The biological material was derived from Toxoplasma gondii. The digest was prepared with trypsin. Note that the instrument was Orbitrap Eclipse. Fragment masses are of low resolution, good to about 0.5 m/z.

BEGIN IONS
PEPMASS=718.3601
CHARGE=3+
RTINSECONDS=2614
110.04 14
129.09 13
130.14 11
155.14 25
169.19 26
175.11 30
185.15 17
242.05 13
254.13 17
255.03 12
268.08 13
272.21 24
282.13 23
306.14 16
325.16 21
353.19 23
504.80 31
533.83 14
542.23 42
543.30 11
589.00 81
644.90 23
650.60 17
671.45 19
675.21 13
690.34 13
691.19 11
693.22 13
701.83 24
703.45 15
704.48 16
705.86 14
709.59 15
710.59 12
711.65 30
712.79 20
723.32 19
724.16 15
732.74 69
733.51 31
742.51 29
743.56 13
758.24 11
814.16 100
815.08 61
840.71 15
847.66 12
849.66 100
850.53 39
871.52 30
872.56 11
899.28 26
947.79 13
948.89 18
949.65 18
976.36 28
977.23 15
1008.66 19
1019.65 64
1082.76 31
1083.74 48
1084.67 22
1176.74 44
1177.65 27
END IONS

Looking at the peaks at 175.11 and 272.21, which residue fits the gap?
The spacing of 97.10 matches proline (P), whose residue mass is 97.05.

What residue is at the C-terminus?
Arginine, written R.

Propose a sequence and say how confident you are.
TTGPVAYGTEPAHEASVNVPR (high)

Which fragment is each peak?
| m/z | ion |
|---|---|
| 110.04 | immonium H |
| 175.11 | y1 |
| 185.15 | b2-H2O |
| 272.21 | y2 |
| 504.80 | y9^2 |
| 589.00 | y11^2 |
| 671.45 | y6 |
| 690.34 | b7 |
| 732.74 | y14^2 |
| 742.51 | y7 |
| 743.56 | y7+i |
| 814.16 | y15^2 |
| 849.66 | y16^2 |
| 871.52 | y8 |
| 872.56 | y8+i |
| 899.28 | y17^2 |
| 947.79 | y18^2 |
| 976.36 | y19^2 |
| 1008.66 | y9 |
| 1176.74 | y11 |
| 1177.65 | y11+i |